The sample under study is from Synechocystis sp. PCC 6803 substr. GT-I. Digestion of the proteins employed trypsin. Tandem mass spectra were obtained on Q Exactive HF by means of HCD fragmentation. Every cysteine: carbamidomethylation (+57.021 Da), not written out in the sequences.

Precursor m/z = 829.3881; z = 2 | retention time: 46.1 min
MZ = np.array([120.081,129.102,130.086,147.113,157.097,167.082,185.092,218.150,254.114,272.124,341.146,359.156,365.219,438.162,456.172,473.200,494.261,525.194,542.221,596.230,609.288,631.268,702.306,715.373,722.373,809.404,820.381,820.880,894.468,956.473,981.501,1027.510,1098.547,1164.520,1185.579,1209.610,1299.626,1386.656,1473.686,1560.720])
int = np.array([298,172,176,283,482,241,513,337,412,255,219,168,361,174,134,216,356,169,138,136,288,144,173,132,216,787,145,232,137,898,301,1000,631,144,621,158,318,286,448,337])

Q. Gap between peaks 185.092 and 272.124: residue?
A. A difference of 87.032 is observed; it matches serine (S), residue mass 87.032.

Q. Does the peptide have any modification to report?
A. No.

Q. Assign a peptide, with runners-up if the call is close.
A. PSSSNSAAFSLDEFAK
Match confidence: very high

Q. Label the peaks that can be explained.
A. imm(F) at 120.081, y1-H2O at 129.102, y1-NH3 at 130.086, y1 at 147.113, a2 at 157.097, b2-H2O at 167.082, b2 at 185.092, y2 at 218.150, b3-H2O at 254.114, b3 at 272.124, b4-H2O at 341.146, b4 at 359.156, y3 at 365.219, b5-NH3 at 456.172, b5 at 473.200, y4 at 494.261, b6-H2O at 542.221, y5 at 609.288, b7 at 631.268, b8 at 702.306, y6 at 722.373, y7 at 809.404, precursor-H2O++ at 820.381, precursor-NH3++ at 820.880, y8 at 956.473, y9 at 1027.510, y10 at 1098.547, b12 at 1164.520, y11 at 1185.579, y12 at 1299.626, y13 at 1386.656, y14 at 1473.686, y15 at 1560.720

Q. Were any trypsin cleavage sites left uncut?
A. No missed cleavages.